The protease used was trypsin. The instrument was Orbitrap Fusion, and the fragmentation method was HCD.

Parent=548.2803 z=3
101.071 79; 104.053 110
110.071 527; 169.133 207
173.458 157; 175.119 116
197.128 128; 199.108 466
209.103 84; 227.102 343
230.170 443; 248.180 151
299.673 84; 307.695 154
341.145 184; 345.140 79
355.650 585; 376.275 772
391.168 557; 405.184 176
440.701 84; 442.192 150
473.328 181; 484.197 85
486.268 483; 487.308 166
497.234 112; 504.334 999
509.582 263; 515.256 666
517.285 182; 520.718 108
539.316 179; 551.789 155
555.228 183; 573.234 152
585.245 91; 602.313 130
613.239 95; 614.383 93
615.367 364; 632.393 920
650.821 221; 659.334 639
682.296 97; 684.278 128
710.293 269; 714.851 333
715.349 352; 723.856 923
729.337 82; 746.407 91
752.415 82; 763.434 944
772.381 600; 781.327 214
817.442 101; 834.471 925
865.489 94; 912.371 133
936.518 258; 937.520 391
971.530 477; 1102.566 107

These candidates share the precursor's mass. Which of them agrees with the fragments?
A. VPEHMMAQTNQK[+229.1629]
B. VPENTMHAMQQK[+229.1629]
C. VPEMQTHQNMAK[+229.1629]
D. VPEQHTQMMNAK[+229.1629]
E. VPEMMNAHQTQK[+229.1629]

B, namely VPENTMHAMQQK[+229.1629].

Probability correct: 0.99
Ion assignments:
| m/z | ion |
|---|---|
| 376.275 | y1 |
| 504.334 | y2 |
| 632.393 | y3 |
| 763.434 | y4 |
| 834.471 | y5 |
| 971.530 | y6 |
| 486.268 | y6(2+) |
| 1102.566 | y7 |
| 551.789 | y7(2+) |
| 602.313 | y8(2+) |
| 659.334 | y9(2+) |
| 723.856 | y10(2+) |
| 772.381 | y11(2+) |
| 515.256 | y11(3+) |
| 197.128 | b2 |
| 405.184 | b7(2+) |
| 440.701 | b8(2+) |
| 487.308 | y2-NH3 |
| 614.383 | y3-H2O |
| 615.367 | y3-NH3 |
| 746.407 | y4-NH3 |
| 817.442 | y5-NH3 |
| 650.821 | y9-NH3(2+) |
| 714.851 | y10-H2O(2+) |
| 715.349 | y10-NH3(2+) |
| 169.133 | a2 |
| 199.108 | int. PE-CO |
| 209.103 | int. HA |
| 227.102 | int. PE |
| 341.145 | int. PEN |
| 345.140 | int. ENT |
| 442.192 | int. PENT |
| 484.197 | int. NTMH |
| 573.234 | int. PENTM |
| 710.293 | int. PENTMH |
| 101.071 | immonium Q |
| 104.053 | immonium M |
| 110.071 | immonium H |
| 230.170 | whole tag |